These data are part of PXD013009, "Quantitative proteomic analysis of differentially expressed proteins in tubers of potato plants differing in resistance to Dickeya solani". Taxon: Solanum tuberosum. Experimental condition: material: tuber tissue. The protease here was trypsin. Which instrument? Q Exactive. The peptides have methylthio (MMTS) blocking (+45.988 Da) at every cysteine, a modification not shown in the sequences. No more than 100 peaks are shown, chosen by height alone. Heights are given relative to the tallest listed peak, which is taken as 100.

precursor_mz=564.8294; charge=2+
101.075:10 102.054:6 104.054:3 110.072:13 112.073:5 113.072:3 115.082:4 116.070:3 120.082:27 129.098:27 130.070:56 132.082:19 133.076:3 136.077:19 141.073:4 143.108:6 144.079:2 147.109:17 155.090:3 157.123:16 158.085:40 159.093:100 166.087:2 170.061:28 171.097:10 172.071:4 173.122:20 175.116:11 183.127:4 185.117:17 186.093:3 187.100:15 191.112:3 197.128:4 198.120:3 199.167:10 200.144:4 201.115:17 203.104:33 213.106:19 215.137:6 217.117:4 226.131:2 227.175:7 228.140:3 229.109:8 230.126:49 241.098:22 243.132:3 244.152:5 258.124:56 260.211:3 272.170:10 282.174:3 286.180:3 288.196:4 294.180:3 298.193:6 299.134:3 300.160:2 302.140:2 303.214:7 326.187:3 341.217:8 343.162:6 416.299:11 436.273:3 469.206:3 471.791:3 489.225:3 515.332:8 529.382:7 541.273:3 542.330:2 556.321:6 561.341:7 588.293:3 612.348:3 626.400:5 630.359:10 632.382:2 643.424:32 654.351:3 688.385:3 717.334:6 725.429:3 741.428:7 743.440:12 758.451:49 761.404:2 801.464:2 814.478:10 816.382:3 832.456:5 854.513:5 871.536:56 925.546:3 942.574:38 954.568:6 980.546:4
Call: WAIDNILRK
Assignment confidence: 99%
Competing matches: none
Modified residues: none; Calculated monoisotopic mass: 1127.6451 Da; Precursor mass error: -0.8 ppm; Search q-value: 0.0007; Source protein: UspA domain-containing protein (KY290_001354, A0ABQ7WN99); Protein positions: 24-32; Protein's organism: Solanum tuberosum; Residues the ladder does not order: R8-K9
Peak annotations: 159.09 -> immonium W; 230.13 -> a2; 258.12 -> b2; 303.21 -> y2; 341.22 -> internal NIL; 343.16 -> internal IDN; 416.30 -> y3; 436.27 -> y7 2+; 471.79 -> y8 2+; 529.38 -> y4; 556.32 -> precursor-NH3 2+; 626.40 -> y5-NH3; 643.42 -> y5; 741.43 -> y6-NH3; 758.45 -> y6; 854.51 -> y7-NH3; 871.54 -> y7; 925.55 -> y8-NH3; 942.57 -> y8